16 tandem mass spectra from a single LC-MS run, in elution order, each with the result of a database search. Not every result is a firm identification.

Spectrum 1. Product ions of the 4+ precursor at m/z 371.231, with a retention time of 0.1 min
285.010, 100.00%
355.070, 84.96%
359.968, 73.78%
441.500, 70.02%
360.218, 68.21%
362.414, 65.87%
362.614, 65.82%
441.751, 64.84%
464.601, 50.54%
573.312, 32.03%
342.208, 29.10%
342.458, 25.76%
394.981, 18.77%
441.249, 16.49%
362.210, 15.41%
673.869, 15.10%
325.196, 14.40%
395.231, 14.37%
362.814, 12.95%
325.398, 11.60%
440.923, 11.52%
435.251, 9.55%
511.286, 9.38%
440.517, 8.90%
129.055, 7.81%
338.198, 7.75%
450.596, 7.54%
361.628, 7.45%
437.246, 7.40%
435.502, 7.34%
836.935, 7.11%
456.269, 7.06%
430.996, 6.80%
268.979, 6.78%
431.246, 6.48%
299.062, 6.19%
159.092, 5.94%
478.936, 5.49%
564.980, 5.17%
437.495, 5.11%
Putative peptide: unidentified

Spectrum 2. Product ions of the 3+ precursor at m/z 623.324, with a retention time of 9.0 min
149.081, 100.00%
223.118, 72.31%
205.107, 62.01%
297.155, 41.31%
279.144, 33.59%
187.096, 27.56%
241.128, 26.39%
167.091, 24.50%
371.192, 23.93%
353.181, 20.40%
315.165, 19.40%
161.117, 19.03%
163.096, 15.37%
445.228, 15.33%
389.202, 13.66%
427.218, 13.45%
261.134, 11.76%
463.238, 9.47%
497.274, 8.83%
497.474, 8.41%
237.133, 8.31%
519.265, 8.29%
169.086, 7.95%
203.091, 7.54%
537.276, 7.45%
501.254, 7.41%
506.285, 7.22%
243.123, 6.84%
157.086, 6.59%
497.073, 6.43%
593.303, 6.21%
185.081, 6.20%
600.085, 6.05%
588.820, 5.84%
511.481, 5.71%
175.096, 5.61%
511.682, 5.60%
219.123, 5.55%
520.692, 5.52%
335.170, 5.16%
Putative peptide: no confident match

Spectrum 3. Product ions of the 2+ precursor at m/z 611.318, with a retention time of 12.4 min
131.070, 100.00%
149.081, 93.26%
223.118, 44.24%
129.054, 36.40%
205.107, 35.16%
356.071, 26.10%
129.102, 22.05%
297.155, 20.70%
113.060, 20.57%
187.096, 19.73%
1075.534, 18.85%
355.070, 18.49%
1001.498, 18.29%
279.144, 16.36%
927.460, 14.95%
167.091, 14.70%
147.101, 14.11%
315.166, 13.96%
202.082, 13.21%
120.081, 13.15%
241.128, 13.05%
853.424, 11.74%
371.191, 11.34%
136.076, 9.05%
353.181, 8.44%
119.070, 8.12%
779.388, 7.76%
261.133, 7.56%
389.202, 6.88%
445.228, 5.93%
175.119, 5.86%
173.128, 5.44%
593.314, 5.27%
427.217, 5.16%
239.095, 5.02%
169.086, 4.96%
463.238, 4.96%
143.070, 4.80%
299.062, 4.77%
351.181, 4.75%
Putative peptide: unidentified

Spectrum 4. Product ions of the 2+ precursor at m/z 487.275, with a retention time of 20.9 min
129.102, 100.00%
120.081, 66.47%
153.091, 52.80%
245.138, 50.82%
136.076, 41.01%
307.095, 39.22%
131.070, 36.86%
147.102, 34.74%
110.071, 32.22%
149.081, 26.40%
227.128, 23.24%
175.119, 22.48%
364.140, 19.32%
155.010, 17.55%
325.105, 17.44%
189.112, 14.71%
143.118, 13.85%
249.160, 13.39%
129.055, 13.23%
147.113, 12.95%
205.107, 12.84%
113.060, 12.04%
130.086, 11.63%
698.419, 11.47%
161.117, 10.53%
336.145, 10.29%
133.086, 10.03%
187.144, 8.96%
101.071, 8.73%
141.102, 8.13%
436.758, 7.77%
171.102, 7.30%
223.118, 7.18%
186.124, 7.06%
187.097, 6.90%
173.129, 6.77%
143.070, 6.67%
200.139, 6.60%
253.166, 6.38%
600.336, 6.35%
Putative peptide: no reliable match

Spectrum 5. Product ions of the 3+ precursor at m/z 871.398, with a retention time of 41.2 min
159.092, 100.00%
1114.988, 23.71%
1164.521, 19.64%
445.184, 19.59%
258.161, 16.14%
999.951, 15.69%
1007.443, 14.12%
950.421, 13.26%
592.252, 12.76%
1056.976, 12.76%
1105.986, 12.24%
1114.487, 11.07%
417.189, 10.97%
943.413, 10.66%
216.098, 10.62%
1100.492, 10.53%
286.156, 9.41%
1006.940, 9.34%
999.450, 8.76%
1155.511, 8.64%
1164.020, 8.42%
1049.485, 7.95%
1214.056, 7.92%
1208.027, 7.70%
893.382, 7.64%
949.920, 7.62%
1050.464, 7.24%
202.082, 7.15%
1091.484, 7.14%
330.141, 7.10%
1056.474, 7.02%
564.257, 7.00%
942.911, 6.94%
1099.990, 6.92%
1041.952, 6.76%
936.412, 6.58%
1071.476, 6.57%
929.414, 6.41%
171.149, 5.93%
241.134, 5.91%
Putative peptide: unidentified

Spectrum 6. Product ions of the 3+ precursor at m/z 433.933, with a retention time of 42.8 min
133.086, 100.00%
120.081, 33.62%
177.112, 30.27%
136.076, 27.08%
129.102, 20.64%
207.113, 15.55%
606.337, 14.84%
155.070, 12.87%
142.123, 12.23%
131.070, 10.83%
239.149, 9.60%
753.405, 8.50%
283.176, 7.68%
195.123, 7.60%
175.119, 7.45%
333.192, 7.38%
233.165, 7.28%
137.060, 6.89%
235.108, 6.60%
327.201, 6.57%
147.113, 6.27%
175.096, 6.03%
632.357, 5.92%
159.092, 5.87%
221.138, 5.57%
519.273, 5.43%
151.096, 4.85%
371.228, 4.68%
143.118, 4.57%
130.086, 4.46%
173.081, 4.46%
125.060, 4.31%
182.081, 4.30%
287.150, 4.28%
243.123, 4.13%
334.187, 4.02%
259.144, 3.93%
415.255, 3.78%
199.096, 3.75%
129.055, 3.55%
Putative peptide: no reliable match

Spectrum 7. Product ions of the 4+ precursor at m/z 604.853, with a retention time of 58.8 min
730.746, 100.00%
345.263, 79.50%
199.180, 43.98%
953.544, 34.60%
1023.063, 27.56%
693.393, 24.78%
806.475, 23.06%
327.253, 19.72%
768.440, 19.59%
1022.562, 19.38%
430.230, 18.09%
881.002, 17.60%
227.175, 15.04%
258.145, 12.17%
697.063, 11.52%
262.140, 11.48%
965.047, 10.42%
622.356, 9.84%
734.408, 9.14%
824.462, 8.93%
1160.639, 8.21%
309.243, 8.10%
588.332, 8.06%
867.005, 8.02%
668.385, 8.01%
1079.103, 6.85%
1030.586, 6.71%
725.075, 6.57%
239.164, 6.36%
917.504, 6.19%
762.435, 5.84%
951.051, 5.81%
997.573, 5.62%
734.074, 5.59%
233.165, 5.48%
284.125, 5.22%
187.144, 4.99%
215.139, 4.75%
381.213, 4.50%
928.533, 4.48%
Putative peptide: LLTSALRSLTSIYALRNLPADK
Estimated confidence: very likely, 90%
Order not fixed by the main ion series: S4-I12, A14-L18, P19-A20, D21-K22
Peak annotations:
730.746, 100.00% y20^3
345.263, 79.50% ?
199.180, 43.98% a2
953.544, 34.60% ?
1023.063, 27.56% ?
693.393, 24.78% ?
806.475, 23.06% ?
327.253, 19.72% ?
768.440, 19.59% y21^3
1022.562, 19.38% ?
430.230, 18.09% y4
881.002, 17.60% ?
227.175, 15.04% b2
258.145, 12.17% ?
697.063, 11.52% y19^3
262.140, 11.48% y2
965.047, 10.42% ?
622.356, 9.84% ?
734.408, 9.14% ?
824.462, 8.93% ?
1160.639, 8.21% y10
309.243, 8.10% ?
588.332, 8.06% ?
867.005, 8.02% ?
668.385, 8.01% ?
1079.103, 6.85% ?
1030.586, 6.71% ?
725.075, 6.57% ?
239.164, 6.36% ?
917.504, 6.19% ?
762.435, 5.84% ?
951.051, 5.81% ?
997.573, 5.62% y9
734.074, 5.59% ?
233.165, 5.48% ?
284.125, 5.22% int. PAD
187.144, 4.99% ?
215.139, 4.75% ?
381.213, 4.50% ?
928.533, 4.48% b17-H2O^2
Looks chimeric with: SGIFLALQSFK, charge 2, m/z 605.85; its peaks: b3 258.145, y3 381.213, y5 622.356, y6 693.393, y7 806.475, b9 917.504, y8 953.544

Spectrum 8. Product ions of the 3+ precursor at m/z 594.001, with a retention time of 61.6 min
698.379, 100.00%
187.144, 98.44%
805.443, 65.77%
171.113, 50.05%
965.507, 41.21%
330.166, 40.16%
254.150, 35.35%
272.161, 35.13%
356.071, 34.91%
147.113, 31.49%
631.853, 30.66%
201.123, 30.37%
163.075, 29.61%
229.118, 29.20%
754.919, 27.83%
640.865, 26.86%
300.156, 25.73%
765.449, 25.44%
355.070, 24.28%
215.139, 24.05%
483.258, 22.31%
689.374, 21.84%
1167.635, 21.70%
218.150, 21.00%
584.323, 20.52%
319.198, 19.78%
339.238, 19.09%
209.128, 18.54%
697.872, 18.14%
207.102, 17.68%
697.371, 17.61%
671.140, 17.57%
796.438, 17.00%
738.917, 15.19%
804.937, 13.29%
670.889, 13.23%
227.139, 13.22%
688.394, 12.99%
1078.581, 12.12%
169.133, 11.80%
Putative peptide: no confident match

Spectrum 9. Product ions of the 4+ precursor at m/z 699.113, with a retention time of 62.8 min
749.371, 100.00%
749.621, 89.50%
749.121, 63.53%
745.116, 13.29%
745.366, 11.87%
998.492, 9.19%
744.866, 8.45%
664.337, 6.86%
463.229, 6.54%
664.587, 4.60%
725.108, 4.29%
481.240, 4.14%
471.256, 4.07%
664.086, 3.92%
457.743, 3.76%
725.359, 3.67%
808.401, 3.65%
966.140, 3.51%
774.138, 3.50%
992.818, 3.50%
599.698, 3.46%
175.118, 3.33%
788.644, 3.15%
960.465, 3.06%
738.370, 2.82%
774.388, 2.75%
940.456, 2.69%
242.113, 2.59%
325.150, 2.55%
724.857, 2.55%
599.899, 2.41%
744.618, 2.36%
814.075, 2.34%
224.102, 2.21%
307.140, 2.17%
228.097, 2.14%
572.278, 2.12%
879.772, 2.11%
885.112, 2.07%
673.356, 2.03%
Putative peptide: no peptide assigned

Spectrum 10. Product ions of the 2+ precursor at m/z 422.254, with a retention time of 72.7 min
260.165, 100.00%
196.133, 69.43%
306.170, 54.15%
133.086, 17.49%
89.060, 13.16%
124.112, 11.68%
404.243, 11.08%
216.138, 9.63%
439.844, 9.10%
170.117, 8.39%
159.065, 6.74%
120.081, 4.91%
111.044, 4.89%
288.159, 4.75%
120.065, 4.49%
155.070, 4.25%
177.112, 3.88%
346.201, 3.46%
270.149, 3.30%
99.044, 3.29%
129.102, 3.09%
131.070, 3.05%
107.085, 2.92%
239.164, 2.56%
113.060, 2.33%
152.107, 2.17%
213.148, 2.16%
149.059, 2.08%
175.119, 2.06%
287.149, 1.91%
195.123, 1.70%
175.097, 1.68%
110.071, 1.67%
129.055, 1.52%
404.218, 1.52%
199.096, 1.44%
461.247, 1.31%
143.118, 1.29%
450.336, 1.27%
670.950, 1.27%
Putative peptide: unknown

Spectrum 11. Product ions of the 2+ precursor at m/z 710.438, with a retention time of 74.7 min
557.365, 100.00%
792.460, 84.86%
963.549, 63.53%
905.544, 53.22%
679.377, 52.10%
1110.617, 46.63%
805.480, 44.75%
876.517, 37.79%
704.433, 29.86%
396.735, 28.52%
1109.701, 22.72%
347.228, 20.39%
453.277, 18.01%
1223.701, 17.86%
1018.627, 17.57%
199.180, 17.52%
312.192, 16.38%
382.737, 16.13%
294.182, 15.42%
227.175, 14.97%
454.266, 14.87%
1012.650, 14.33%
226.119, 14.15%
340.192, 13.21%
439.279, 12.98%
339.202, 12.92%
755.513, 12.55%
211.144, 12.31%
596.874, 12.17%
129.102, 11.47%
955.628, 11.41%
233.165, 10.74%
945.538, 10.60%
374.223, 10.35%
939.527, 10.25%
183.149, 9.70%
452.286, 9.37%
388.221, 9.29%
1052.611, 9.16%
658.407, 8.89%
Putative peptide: unidentified
Several fragments fit a peptide of similar m/z: LPKDPQILLFSATFPLTVK, charge 3, m/z 710.08; its peaks: b2 211.144, y3 347.228, b4 454.266, y5 557.365, b6 679.377, y6 704.433, b7 792.460, y7 805.480, y8 876.517, b8 905.544, y9 963.549, b9 1018.627, y10 1110.617, y11 1223.701

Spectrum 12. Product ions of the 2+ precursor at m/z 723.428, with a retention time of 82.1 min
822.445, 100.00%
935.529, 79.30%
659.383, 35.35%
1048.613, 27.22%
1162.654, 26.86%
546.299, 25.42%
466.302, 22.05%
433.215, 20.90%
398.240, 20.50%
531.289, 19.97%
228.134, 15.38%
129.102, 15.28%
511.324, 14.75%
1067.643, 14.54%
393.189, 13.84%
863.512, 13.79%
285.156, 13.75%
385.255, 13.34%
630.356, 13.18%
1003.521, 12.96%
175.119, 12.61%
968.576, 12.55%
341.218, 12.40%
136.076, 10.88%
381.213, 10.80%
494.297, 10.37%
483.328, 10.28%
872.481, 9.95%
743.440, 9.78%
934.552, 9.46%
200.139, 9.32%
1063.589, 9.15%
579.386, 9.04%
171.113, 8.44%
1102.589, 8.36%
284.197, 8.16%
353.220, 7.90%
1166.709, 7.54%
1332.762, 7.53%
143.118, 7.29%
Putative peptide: LGVLEAPAFIFLR
Estimated confidence: likely, 75%
Alternatives: LGLVEAPAFIFLR (long shot, 10%)
Peak annotations, assuming the first:
822.445, 100.00% ?
935.529, 79.30% ?
659.383, 35.35% ?
1048.613, 27.22% ?
1162.654, 26.86% ?
546.299, 25.42% ?
466.302, 22.05% ?
433.215, 20.90% ?
398.240, 20.50% ?
531.289, 19.97% ?
228.134, 15.38% ?
129.102, 15.28% ?
511.324, 14.75% ?
1067.643, 14.54% ?
393.189, 13.84% ?
863.512, 13.79% y7
285.156, 13.75% ?
385.255, 13.34% ?
630.356, 13.18% ?
1003.521, 12.96% ?
175.119, 12.61% y1
968.576, 12.55% ?
341.218, 12.40% ?
136.076, 10.88% ?
381.213, 10.80% ?
494.297, 10.37% b5-H2O
483.328, 10.28% ?
872.481, 9.95% ?
743.440, 9.78% ?
934.552, 9.46% y8
200.139, 9.32% ?
1063.589, 9.15% y9
579.386, 9.04% ?
171.113, 8.44% b2
1102.589, 8.36% ?
284.197, 8.16% ?
353.220, 7.90% ?
1166.709, 7.54% ?
1332.762, 7.53% y12
143.118, 7.29% a2

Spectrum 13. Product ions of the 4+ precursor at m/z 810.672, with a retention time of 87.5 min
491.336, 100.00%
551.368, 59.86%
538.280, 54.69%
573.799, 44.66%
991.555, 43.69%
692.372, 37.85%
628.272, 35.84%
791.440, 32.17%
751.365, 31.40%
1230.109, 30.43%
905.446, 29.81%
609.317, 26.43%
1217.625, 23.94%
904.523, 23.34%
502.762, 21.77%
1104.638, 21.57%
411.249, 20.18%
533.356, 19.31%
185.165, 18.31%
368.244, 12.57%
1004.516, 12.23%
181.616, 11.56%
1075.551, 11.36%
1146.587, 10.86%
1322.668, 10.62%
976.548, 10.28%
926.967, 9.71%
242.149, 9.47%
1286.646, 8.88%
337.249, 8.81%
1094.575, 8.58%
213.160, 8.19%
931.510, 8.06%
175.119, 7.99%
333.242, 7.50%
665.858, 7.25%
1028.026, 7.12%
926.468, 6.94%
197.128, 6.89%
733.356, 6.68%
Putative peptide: IVGANAAALPEFEERVTMFVYEELIDGKK
Estimated confidence: toss-up, 60%
Peak annotations:
491.336, 100.00% ?
551.368, 59.86% ?
538.280, 54.69% ?
573.799, 44.66% ?
991.555, 43.69% ?
692.372, 37.85% ?
628.272, 35.84% ?
791.440, 32.17% ?
751.365, 31.40% ?
1230.109, 30.43% y20^2
905.446, 29.81% y23^3
609.317, 26.43% ?
1217.625, 23.94% ?
904.523, 23.34% ?
502.762, 21.77% ?
1104.638, 21.57% ?
411.249, 20.18% ?
533.356, 19.31% ?
185.165, 18.31% a2
368.244, 12.57% ?
1004.516, 12.23% ?
181.616, 11.56% ?
1075.551, 11.36% ?
1146.587, 10.86% b21-NH3^2
1322.668, 10.62% ?
976.548, 10.28% ?
926.967, 9.71% ?
242.149, 9.47% ?
1286.646, 8.88% y21^2
337.249, 8.81% ?
1094.575, 8.58% y9
213.160, 8.19% b2
931.510, 8.06% y8
175.119, 7.99% ?
333.242, 7.50% ?
665.858, 7.25% ?
1028.026, 7.12% ?
926.468, 6.94% ?
197.128, 6.89% ?
733.356, 6.68% ?

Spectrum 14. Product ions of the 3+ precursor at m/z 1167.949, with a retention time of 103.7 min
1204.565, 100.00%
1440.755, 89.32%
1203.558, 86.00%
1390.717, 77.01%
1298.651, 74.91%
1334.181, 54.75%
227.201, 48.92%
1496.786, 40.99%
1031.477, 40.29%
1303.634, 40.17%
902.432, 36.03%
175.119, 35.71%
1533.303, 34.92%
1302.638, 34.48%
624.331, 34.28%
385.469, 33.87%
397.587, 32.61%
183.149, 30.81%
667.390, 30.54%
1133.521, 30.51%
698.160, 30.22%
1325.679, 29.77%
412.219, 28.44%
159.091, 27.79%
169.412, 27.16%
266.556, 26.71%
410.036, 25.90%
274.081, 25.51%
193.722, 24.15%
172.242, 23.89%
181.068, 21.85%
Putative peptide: GDGPIALVLAPTRELAQQIQQVATEFGSSSYVR
Estimated confidence: toss-up, 60%
Peak annotations:
1204.565, 100.00% y11 isotope
1440.755, 89.32% ?
1203.558, 86.00% y11
1390.717, 77.01% ?
1298.651, 74.91% ?
1334.181, 54.75% ?
227.201, 48.92% ?
1496.786, 40.99% ?
1031.477, 40.29% y9
1303.634, 40.17% y12 isotope
902.432, 36.03% y8
175.119, 35.71% y1
1533.303, 34.92% b30^2
1302.638, 34.48% y12
624.331, 34.28% b7
385.469, 33.87% ?
397.587, 32.61% ?
183.149, 30.81% ?
667.390, 30.54% ?
1133.521, 30.51% ?
698.160, 30.22% ?
1325.679, 29.77% ?
412.219, 28.44% ?
159.091, 27.79% ?
169.412, 27.16% ?
266.556, 26.71% ?
410.036, 25.90% ?
274.081, 25.51% ?
193.722, 24.15% ?
172.242, 23.89% ?
181.068, 21.85% ?

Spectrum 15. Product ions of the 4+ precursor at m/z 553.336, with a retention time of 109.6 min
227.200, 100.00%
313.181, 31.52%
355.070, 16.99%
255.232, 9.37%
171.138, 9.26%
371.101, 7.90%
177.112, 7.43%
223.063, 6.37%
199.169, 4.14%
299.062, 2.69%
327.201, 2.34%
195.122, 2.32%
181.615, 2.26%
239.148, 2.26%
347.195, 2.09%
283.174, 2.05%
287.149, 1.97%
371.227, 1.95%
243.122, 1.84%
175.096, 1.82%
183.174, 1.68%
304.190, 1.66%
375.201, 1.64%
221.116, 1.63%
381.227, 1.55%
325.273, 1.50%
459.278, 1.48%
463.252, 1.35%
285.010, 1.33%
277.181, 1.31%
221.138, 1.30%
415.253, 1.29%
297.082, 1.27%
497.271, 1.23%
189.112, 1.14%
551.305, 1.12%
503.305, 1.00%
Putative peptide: unknown

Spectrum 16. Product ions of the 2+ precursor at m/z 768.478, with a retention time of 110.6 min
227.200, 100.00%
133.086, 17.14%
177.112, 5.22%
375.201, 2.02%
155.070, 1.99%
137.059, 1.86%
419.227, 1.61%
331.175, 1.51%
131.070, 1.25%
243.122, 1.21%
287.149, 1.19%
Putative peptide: no peptide assigned

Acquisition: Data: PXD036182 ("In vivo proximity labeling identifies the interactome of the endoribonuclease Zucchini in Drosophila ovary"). The sample was prepared from Drosophila melanogaster. TurboID proximity labeling in Drosophila ovaries was used to map the proximal proteome of the piRNA biogenesis endoribonuclease Zucchini (Zuc). Biotinylated peptides from ovaries expressing Zuc-TurboID were compared with a control TurboID construct, here a nuclear export signal (NES) TurboID. Conditions of this sample: material: ovary; genotype: transgenic Zucchini-TurboID; treatment: bait: Zucchini-TurboID; extract: streptavidin-enriched biotinylated peptides. The digesting enzyme was trypsin. Instrument = Orbitrap Eclipse; fragmentation = HCD.